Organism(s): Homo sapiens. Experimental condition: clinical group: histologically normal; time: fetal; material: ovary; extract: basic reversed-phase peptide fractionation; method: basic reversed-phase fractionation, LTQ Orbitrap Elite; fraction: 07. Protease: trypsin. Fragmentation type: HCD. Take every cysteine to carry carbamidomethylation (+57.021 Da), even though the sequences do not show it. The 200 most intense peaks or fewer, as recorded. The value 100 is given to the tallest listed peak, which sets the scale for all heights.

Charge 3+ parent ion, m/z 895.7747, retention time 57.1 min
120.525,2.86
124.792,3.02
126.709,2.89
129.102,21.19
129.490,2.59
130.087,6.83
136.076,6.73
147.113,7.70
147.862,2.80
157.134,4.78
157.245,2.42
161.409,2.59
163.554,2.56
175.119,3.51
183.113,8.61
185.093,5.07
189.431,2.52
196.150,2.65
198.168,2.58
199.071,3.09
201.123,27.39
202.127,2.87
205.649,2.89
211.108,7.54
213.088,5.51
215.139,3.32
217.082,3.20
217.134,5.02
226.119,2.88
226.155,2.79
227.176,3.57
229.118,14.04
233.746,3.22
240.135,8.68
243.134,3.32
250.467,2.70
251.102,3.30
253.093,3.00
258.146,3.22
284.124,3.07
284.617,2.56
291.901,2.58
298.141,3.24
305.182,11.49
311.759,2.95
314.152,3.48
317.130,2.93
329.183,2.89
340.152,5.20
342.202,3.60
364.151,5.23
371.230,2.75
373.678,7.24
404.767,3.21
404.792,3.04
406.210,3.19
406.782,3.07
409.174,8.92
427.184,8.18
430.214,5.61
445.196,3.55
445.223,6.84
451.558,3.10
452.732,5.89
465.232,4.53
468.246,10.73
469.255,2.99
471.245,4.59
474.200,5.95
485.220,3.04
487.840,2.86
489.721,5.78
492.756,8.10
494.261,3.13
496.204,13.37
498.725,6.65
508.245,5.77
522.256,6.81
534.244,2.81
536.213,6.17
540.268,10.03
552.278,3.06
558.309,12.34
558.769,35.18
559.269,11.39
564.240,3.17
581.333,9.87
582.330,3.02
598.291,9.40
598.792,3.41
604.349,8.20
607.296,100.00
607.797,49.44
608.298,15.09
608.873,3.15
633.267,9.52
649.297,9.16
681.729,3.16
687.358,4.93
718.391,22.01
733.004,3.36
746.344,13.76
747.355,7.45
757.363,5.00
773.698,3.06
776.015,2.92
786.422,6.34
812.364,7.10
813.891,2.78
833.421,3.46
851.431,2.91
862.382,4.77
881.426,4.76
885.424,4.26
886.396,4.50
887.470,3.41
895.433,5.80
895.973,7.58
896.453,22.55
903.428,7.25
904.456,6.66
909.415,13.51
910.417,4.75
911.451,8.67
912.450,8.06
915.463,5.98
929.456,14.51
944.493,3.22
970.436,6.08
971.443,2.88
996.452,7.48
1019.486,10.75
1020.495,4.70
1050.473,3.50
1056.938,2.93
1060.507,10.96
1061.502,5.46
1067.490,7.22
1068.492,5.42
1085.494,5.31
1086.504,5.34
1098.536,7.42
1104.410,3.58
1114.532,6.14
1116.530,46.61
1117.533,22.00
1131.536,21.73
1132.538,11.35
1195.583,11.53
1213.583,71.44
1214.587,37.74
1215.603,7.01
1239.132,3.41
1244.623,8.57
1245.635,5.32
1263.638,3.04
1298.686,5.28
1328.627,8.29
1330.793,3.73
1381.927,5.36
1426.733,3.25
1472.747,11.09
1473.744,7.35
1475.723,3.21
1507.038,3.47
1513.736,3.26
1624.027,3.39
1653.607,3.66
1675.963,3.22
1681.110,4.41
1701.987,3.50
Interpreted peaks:
147.113	y1
305.182	y3
468.246	y4
581.333	y5
718.391	y6
833.421	y7
904.456	y8
452.732	y8 2+
1019.486	y9
1116.530	y10
558.769	y10 2+
1213.583	y11
607.296	y11 2+
1328.627	y12
229.118	b2
445.196	b4
929.456	b8
465.232	b8 2+
1060.507	b9
1131.536	b10
1244.623	b11
1472.747	b13
129.102	y1-H2O
130.087	y1-NH3
1098.536	y10-H2O
1195.583	y11-H2O
598.291	y11-H2O 2+
211.108	b2-H2O
340.152	b3-H2O
427.184	b4-H2O
540.268	b5-H2O
911.451	b8-H2O
1114.532	b10-NH3
201.123	a2
185.093	internal DP-CO
199.071	internal ES-H2O
213.088	internal DP
215.139	internal LE-CO
217.082	internal ES
227.176	internal IL
240.135	internal EK-H2O
243.134	internal LE
251.102	internal YS
253.093	internal DH
258.146	internal EK
284.124	internal PDA
317.130	internal NMA
342.202	internal ILD
371.230	internal LEK
430.214	internal NMAI
445.223	internal KNMA
496.204	internal PPDAD
536.213	internal PDADH
633.267	internal PPDADH
649.297	internal PDADHL
136.076	imm Y
202.127	a2 13C
559.269	y10 2+ 13C
598.792	y11-H2O 2+ 13C
607.797	y11 2+ 13C
608.298	y11 2+ 13C2
912.450	b8-H2O 13C
1020.495	y9 13C
1061.502	b9 13C
1117.533	y10 13C
1132.538	b10 13C
1214.587	y11 13C
1245.635	b11 13C
1473.744	b13 13C
Possible identities:
1. EVESLEKNMAILDPPDADHLYSAK | firm
PTMs: none | Monoisotopic mass: 2684.3003 Da | Mass error: +0.7 ppm | Intensity explained: 65% | Backbone bonds with an ion: 17 of 23 | Neutral mass: 2684.302 Da